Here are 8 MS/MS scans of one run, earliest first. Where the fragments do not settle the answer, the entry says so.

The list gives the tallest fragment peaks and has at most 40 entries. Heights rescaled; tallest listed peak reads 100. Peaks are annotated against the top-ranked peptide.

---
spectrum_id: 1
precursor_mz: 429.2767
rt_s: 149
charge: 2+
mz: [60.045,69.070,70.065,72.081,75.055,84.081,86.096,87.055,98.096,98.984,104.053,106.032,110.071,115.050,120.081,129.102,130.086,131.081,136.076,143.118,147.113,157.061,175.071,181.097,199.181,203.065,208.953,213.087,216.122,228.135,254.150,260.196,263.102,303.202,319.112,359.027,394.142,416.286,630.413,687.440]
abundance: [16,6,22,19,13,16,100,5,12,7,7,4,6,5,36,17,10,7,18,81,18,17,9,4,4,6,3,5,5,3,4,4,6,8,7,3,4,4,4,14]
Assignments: y1 at 147.113; y3 at 303.202; y4 at 416.286; y6 at 630.413; y7 at 687.440; b2 at 228.135; y1-H2O at 129.102; y1-NH3 at 130.086; a1 at 143.118; immonium V at 72.081; immonium K-NH3 at 84.081; immonium L/I at 86.096
ID: [Carbamidomethyl]-IGTLLGVK
Match confidence: 75%

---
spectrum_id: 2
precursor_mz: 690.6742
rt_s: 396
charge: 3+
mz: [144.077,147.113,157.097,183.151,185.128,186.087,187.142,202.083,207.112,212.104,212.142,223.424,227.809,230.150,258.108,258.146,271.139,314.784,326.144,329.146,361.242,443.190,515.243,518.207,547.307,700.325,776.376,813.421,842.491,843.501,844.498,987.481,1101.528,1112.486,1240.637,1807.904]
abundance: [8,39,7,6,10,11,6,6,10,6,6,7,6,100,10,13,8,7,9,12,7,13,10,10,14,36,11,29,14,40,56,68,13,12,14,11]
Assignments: y1 at 147.113; y3 at 361.242; y5 at 547.307; y7 at 776.376; y9 at 987.481; y10 at 1101.528; b2 at 258.146; b4 at 515.243; b6 at 700.325; b7 at 813.421; a2 at 230.150; internal GV at 157.097; internal AN at 186.087; internal NP at 212.104; internal QE at 258.108; internal GVN at 271.139; internal NPN at 326.144; internal QEA at 329.146; internal QEAN at 443.190
ID: [Carbamidomethyl]-SIQEANIGVNPNNDGETIK
Match confidence: 65%

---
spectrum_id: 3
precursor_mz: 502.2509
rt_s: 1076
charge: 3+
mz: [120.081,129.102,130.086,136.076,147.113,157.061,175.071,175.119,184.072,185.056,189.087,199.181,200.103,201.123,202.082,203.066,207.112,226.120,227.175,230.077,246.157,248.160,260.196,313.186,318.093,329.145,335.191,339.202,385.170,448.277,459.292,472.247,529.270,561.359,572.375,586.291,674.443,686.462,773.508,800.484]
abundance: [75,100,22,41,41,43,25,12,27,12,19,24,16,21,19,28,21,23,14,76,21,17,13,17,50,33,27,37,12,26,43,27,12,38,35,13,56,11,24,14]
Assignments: y1 at 175.119; y2 at 246.157; y4 at 472.247; y5 at 529.270; y6 at 586.291; b2-H2O at 226.120; b3-H2O at 339.202; a1 at 129.102; immonium Y at 136.076
ID: [Carbamidomethyl]-VSLLYGDNGGPEAR
Match confidence: 35%

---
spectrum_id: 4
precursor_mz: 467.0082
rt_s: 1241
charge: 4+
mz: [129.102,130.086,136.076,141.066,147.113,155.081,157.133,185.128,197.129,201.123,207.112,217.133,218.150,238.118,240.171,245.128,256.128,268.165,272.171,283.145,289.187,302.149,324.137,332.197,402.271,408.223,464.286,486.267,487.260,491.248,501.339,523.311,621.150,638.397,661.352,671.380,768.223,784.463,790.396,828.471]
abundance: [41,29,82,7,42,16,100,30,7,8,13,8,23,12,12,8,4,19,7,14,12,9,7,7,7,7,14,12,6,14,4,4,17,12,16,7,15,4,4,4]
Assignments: -
ID: no confident match

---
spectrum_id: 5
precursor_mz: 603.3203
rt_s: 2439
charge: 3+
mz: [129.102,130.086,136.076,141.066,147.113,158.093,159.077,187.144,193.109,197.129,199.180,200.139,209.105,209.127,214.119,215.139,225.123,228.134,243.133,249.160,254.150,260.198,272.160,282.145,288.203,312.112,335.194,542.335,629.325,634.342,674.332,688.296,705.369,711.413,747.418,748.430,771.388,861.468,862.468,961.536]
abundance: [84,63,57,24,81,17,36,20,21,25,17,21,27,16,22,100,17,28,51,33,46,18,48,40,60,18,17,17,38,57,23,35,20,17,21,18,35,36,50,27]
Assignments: y1 at 147.113; y2 at 260.198; y6 at 711.413; b2 at 243.133; y1-H2O at 129.102; y1-NH3 at 130.086; b2-H2O at 225.123; a2 at 215.139
ID: ELAH[Carbamidomethyl]TINFNHNLSLK
Match confidence: 25%

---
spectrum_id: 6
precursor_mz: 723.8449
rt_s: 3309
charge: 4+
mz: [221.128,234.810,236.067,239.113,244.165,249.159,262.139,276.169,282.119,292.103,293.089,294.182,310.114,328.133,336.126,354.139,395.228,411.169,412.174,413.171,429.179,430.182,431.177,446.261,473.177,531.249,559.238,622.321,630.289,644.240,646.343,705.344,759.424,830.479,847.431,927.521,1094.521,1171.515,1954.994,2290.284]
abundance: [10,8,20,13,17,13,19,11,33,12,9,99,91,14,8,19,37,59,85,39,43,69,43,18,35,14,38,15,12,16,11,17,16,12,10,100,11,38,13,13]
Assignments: y2 at 262.139; y4 at 446.261; y6 at 646.343; y7 at 759.424; y9 at 927.521; b2 at 310.114; b3 at 473.177; b5 at 644.240; b2-H2O at 292.103; a2 at 282.119
ID: [Carbamidomethyl]-DHYGNPSSLHQFGTETHPAIAEALDK
Match confidence: 20%
Other possibilities: DH[Carbamidomethyl]YGNPSSLHQFGTETHPAIAEALDK - 15%
The fragments leave the site open.

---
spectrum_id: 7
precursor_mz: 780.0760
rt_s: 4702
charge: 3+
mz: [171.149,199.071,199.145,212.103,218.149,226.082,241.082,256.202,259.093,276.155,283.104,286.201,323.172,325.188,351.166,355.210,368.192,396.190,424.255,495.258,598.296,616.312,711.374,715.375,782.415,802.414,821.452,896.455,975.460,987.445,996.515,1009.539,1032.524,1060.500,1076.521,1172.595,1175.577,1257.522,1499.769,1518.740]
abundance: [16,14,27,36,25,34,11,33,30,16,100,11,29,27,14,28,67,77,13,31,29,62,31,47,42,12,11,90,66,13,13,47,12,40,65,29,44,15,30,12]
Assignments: -
ID: none found

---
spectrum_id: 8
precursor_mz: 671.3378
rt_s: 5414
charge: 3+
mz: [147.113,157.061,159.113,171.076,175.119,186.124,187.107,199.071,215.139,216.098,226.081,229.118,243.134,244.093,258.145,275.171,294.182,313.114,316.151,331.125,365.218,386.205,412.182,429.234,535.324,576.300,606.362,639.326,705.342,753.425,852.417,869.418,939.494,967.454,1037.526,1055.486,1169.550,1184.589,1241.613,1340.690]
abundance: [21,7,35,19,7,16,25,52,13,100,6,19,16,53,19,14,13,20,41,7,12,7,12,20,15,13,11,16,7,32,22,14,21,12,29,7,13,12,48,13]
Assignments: y1 at 147.113; y2 at 275.171; y5 at 576.300; y6 at 705.342; y7 at 852.417; y9 at 1037.526; y10 at 1184.589; y11 at 1241.613; y12 at 1340.690; b2 at 244.093; b3 at 331.125; b16^2+ at 869.418; y2-NH3 at 258.145; y3-H2O at 386.205; b2-H2O at 226.081; b3-H2O at 313.114; b4-H2O at 412.182; a2 at 216.098; internal SV-CO at 159.113; internal GK at 186.124; internal SV at 187.107; internal EL-CO at 215.139; internal VE at 229.118; internal EL at 243.134; internal ESV at 316.151; internal SVEL at 429.234
ID: [Carbamidomethyl]-GESVELVGFGKFETAEQK
Match confidence: 65%
Other possibilities: GE[Carbamidomethyl]SVELVGFGKFETAEQK - 10%
The fragments leave the site open.

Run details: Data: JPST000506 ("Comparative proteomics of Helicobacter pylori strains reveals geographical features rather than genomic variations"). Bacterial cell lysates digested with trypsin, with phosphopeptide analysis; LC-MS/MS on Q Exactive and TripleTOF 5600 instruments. Experimental condition: organism: Helicobacter pylori. Proteolysis: trypsin.